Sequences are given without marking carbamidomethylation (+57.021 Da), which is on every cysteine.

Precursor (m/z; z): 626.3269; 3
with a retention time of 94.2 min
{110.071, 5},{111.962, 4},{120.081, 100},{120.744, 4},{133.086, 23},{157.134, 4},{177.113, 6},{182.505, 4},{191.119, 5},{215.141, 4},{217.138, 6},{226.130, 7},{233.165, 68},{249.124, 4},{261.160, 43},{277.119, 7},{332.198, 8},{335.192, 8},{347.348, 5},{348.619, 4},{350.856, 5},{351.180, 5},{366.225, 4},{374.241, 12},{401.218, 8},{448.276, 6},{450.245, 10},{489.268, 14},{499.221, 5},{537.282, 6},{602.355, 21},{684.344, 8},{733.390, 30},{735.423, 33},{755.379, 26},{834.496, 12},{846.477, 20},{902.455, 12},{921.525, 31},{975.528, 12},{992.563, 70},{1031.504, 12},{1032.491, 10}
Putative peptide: VHNVSFAFELMLDGGLK, probability 99%
Modified residues: none
Calculated mass: 1875.9553 Da
Precursor mass error: +1.9 ppm
Protein match: Beta-parvin (PARVB, Q9HBI1)
Organism: Homo sapiens
Stretches of unproven order: V1-N3, G14-K17
Peaks accounted for: Imm-H at 110.071 | Imm-F at 120.081 | internal FE-CO at 249.124 | internal FE at 277.119 | b3 at 351.180 | y4 at 374.241 | b4 at 450.245 | y5 at 489.268 | b5 at 537.282 | y6 at 602.355 | b6 at 684.344 | y7 at 733.390 | b7 at 755.379 | y8 at 846.477 | b8 at 902.455 | y9 at 975.528 | b9 at 1031.504
Looks chimeric with: FLASVSTVLTSK (2+), giving b2 at 261.160 | b3 at 332.198 | y3 at 335.192 | y4 at 448.276 | y7 at 735.423 | y8 at 834.496 | y9 at 921.525 | y10 at 992.563

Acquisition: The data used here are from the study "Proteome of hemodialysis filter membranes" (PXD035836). Derived from Homo sapiens. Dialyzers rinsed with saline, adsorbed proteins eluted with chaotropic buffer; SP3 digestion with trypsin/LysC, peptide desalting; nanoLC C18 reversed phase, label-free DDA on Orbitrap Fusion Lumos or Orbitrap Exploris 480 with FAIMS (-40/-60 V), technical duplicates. Digestion enzyme: trypsin. Fragmentation was carried out by HCD.